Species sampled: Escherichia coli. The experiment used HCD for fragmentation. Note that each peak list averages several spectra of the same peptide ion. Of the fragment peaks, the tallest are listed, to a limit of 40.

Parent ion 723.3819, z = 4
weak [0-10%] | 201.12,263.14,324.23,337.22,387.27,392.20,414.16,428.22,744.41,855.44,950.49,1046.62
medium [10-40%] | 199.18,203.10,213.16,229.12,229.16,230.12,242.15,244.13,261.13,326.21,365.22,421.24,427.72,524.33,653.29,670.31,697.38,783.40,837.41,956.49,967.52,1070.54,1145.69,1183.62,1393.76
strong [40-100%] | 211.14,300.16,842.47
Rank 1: LQEGQNIALVSDAGTPLINDPGYHLVR
Match confidence: 99%
Other candidates: none
Formula: C127H204N36O41
Bonds covered: 12 of 26
Protein's organism: Escherichia coli
Peak assignments: 230.12 is int(AGT); 242.15 is b2; 324.23 is int(PLI); 387.27 is y3; 421.24 is y7²⁺; 524.33 is y4; 653.29 is b6-NH3; 670.31 is b6; 697.38 is y12²⁺; 744.41 is y6; 783.40 is b7; 837.41 is b8-NH3; 950.49 is b9-NH3; 956.49 is y8; 967.52 is b9; 1070.54 is y9; 1183.62 is y10; 1393.76 is y12